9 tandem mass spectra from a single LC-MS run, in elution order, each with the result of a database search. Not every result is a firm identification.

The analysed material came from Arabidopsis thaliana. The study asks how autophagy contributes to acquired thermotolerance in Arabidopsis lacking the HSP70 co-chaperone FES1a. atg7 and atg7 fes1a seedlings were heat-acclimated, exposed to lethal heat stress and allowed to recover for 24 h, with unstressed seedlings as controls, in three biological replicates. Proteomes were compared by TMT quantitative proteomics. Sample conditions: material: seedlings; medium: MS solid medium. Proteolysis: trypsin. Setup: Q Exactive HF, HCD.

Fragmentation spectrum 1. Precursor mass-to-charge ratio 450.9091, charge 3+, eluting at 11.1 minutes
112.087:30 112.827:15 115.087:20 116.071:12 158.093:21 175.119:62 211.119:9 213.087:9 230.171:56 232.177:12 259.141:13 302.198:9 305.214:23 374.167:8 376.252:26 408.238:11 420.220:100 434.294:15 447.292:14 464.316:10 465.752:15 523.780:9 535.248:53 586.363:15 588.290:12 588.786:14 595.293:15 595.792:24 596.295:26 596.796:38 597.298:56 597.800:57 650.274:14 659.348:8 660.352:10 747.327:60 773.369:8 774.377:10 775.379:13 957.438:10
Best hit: (tmtpro)-AARPDDGSTR picked at isotope +1
Chance of being right: 0.99
Runners-up: none
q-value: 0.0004
Fragment matches: 175.119 y1 | 420.220 y4 | 535.248 y5 | 650.274 y6 | 747.327 y7 | 374.167 y7++ | 376.252 b1 | 447.292 b2 | 302.198 b3++ | 408.238 b5++ | 465.752 b6++ | 158.093 y1-NH3 | 259.141 y2-NH3 | 957.438 y9-NH3 | 586.363 b3-NH3 | 213.087 int PD | 112.087 immonium R-NH3 | 305.214 cleaved tag

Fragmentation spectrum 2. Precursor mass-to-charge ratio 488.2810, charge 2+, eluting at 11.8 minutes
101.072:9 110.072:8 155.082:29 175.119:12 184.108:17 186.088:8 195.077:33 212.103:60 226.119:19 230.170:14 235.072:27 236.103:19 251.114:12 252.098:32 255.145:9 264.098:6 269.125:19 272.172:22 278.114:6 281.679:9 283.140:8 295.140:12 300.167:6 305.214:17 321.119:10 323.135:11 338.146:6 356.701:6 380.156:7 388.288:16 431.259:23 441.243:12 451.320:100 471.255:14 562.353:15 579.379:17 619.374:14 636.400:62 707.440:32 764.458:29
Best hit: NPGAGQK(tmtpro)
Chance of being right: 0.99
Runners-up: none
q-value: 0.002
Fragment matches: 451.320 y1 | 579.379 y2 | 636.400 y3 | 707.440 y4 | 764.458 y5 | 431.259 y6++ | 212.103 b2 | 269.125 b3 | 562.353 y2-NH3 | 619.374 y3-NH3 | 195.077 b2-NH3 | 251.114 b3-H2O | 252.098 b3-NH3 | 323.135 b4-NH3 | 380.156 b5-NH3 | 184.108 a2 | 155.082 int PG | 186.088 int GQ | 226.119 int PGA | 283.140 int PGAG | 101.072 immonium Q | 305.214 cleaved tag

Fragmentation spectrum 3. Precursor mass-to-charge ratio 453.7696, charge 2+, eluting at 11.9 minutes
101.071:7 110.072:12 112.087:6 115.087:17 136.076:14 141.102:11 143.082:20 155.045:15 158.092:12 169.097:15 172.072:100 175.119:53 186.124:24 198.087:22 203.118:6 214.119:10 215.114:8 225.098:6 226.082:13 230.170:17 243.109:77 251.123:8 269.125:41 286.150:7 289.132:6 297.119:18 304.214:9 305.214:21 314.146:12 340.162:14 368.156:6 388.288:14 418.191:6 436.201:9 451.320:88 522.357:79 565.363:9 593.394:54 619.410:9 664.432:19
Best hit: GNAAAAK(tmtpro)
Chance of being right: 0.98
Runners-up: none
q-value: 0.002 | Taxon: Arabidopsis thaliana
Fragment matches: 451.320 y1 | 522.357 y2 | 593.394 y3 | 664.432 y4 | 172.072 b2 | 243.109 b3 | 314.146 b4 | 155.045 b2-NH3 | 225.098 b3-H2O | 226.082 b3-NH3 | 297.119 b4-NH3 | 368.156 b5-NH3 | 215.114 a3 | 286.150 a4 | 115.087 int AA-CO | 143.082 int AA | 214.119 int AAA | 305.214 cleaved tag

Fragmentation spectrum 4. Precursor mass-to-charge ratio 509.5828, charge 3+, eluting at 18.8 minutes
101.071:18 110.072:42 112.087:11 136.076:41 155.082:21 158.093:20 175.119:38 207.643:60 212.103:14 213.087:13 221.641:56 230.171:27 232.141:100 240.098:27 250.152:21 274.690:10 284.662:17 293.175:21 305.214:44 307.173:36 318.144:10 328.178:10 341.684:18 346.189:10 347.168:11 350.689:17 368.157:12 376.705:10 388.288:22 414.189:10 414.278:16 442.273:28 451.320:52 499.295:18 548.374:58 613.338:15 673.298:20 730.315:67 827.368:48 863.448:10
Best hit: (tmtpro)-HGNSPGYYDGR
Chance of being right: 0.99
Runners-up: none
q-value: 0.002 | Taxon: Arabidopsis thaliana
Fragment matches: 175.119 y1 | 232.141 y2 | 347.168 y3 | 673.298 y5 | 730.315 y6 | 827.368 y7 | 414.189 y7++ | 442.273 b1 | 221.641 b1++ | 499.295 b2 | 250.152 b2++ | 613.338 b3 | 307.173 b3++ | 350.689 b4++ | 158.093 y1-NH3 | 341.684 b4-H2O++ | 414.278 a1 | 155.082 int PG | 318.144 int PGY | 110.072 immonium H | 112.087 immonium R-NH3 | 136.076 immonium Y | 305.214 cleaved tag

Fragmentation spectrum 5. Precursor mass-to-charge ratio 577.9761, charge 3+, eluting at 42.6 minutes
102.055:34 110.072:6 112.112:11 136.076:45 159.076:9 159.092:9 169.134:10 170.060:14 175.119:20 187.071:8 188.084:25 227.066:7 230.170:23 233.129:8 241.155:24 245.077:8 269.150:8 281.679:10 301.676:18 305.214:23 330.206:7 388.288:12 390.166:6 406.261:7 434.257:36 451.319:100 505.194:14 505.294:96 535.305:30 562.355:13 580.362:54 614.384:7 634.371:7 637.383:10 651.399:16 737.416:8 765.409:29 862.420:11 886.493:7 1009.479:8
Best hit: (tmtpro)-EAPYEDAAEK(tmtpro) picked at isotope +1
Chance of being right: 0.99
Runners-up: none
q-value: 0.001
Fragment matches: 451.319 y1 | 580.362 y2 | 651.399 y3 | 434.257 b1 | 505.294 b2 | 765.409 b4 | 1009.479 b6 | 562.355 y2-H2O | 281.679 y2-H2O++ | 634.371 y3-NH3 | 406.261 a1 | 737.416 a4 | 159.076 int DA-CO | 187.071 int DA | 227.066 int ED-H2O | 245.077 int ED | 390.166 int PYE | 505.194 int PYED | 102.055 immonium E | 136.076 immonium Y | 305.214 cleaved tag

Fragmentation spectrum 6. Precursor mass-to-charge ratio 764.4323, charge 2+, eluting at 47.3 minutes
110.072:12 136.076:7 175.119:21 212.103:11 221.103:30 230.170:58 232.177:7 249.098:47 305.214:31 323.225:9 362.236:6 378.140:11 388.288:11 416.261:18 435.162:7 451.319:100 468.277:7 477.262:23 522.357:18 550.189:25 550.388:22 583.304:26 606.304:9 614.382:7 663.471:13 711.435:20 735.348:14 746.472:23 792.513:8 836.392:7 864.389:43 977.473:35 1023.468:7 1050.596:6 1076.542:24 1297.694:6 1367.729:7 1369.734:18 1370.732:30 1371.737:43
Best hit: (tmtpro)-GDEEELVK(tmtpro) picked at isotope +1
Chance of being right: 0.99
Runners-up: none
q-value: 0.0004 | Taxon: Arabidopsis thaliana
Fragment matches: 451.319 y1 | 550.388 y2 | 663.471 y3 | 792.513 y4 | 1050.596 y6 | 362.236 b1 | 477.262 b2 | 606.304 b3 | 735.348 b4 | 864.389 b5 | 977.473 b6 | 1076.542 b7 | 836.392 a5 | 305.214 cleaved tag

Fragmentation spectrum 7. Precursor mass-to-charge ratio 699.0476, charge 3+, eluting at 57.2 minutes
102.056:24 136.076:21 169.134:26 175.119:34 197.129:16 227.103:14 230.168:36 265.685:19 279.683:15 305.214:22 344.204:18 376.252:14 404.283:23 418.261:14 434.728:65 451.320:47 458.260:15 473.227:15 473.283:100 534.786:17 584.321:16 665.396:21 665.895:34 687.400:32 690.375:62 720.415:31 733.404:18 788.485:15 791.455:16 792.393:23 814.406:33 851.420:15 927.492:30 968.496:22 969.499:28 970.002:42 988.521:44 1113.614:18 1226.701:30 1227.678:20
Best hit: (tmtpro)-RYEDISVLGQRPVEE picked at isotope +1
Chance of being right: 0.75
Runners-up: none
Fragment matches: 473.227 y4 | 814.406 y7 | 927.492 y8 | 434.728 b4++ | 534.786 b6++ | 584.321 b7++ | 733.404 b10++ | 851.420 b4-NH3 | 102.056 immonium E | 136.076 immonium Y | 305.214 cleaved tag

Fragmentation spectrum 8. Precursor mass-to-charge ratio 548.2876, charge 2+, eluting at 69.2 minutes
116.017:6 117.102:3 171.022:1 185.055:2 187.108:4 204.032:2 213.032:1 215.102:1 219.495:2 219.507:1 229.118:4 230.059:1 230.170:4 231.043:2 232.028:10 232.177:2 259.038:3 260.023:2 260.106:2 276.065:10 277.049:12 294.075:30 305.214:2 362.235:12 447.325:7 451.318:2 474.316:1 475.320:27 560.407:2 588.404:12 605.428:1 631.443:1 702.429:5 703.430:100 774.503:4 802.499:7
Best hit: (tmtpro)-GILDVC(cam)D
Chance of being right: 0.95
Runners-up: none
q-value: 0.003
Fragment matches: 294.075 y2 | 362.235 b1 | 475.320 b2 | 588.404 b3 | 703.430 b4 | 802.499 b5 | 276.065 y2-H2O | 447.325 a2 | 560.407 a3 | 774.503 a5 | 187.108 int DV-CO | 215.102 int DV | 229.118 int LD | 260.106 int VC(cam) | 305.214 cleaved tag

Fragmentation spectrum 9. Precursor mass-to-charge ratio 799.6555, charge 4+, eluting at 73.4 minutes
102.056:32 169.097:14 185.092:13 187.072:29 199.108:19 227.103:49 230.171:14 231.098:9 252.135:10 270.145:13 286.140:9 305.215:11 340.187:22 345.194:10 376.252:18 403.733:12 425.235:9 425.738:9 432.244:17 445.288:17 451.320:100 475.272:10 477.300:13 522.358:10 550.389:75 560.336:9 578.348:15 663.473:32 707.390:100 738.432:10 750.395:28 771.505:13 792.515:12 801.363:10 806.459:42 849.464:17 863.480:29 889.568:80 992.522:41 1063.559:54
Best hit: (tmtpro)-N(deam)NAGYPHNVVFDEDEIPSGVDVAK(tmtpro)
Chance of being right: 0.15
Runners-up: (tmtpro)-NNAGYPHN(deam)VVFDEDEIPSGVDVAK(tmtpro), 0.10; (tmtpro)-NN(deam)AGYPHNVVFDEDEIPSGVDVAK(tmtpro), 0.10
The fragments leave the site open.
Fragment matches (best match): 451.320 y1 | 522.358 y2 | 102.056 immonium E | 305.215 cleaved tag